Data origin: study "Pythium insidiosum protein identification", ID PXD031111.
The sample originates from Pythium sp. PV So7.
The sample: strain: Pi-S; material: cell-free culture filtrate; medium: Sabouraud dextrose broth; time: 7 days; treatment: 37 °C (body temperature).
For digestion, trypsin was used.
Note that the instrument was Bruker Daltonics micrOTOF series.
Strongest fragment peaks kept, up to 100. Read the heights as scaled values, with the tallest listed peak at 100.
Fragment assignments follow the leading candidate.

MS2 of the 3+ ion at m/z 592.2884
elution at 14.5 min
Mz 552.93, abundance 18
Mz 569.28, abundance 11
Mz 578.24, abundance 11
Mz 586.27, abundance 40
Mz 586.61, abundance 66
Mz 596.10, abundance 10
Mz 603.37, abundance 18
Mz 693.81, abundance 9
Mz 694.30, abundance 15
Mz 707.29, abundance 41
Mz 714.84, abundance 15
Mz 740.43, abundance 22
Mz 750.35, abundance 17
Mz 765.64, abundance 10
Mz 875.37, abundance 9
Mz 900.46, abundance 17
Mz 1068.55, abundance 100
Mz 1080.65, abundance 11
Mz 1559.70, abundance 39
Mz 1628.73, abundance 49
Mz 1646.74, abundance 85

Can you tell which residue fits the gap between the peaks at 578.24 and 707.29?
A difference of 129.05 is observed; it matches glutamate (E), residue mass 129.04.

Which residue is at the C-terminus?
Lysine (K)

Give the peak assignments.
603.37 [y5], 740.43 [y6 +H], 900.46 [y7 +C[Carbamidomethyl]], 1068.55 [y9 +PA], 714.84 [y12++ +C[Carbamidomethyl]AE], 1646.74 [y14 +AM[Oxidation]], 578.24 [b5], 707.29 [b6 +E], 875.37 [b8 +PA], 693.81 [b12++], 750.35 [b13++ +I], 1628.73 [b14 +E], 586.27 [prec-H2O+++], 586.61 [prec-NH3+++]

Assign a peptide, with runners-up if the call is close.
KAM[Oxidation]C[Carbamidomethyl]AEPAC[Carbamidomethyl]HTLIEK, probability 99%

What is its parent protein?
Elicitin (P43SY_003512, A0AAD5L9D0, Pythium insidiosum), residues 64 to 78.

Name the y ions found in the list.
y5, y6, y7, y9, y12 and y14.